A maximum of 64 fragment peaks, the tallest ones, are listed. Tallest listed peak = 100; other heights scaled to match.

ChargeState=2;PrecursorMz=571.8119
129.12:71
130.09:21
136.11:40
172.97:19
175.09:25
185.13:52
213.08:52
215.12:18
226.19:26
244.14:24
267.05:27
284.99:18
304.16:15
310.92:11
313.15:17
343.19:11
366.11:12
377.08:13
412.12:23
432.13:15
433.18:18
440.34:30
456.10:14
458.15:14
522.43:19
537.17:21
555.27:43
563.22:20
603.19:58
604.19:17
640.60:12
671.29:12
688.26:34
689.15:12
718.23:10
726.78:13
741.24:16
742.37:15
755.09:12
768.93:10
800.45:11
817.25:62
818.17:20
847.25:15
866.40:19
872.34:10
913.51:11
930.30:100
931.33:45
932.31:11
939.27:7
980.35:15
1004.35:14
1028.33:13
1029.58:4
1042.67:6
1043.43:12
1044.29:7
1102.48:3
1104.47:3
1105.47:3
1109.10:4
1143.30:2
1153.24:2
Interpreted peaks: 930.30 y7 | 817.25 y6 | 213.08 b2 | 185.13 a2 | 931.33 y7 13C | 688.26 y5 | 175.09 y1 | 818.17 y6 13C | 522.43 y8^2+ | 304.16 y2 | 432.13 y3 | 689.15 y5 13C | 1043.43 y8 | 671.29 y5-17 | 1044.29 y8 13C
Sequence: VLLEQQQER
Certainty: near certain, 99%
Mods: none; Elemental formula: C48H83N15O17; Precursor mass error: +0.1 ppm; Share of listed intensity explained: 37%; Backbone bonds with an ion: 7 of 8; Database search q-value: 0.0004; Protein match: Protein DDI1 homolog 2 (XELAEV_18037953mg, A0A974HAP6); Location: 168-176; Organism: Xenopus laevis; Order not fixed by the main ion series: none

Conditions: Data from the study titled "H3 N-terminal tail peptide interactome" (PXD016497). The sample under study is from Xenopus laevis. Sample conditions: material: egg extract; extract: biotinylated H3.3 N-terminal tail peptide pull-down, streptavidin beads. Digestion protease: trypsin. The measurements used Orbitrap Fusion as the mass spectrometer and HCD for fragmentation. MS2 resolution: low (0.5 m/z tolerance).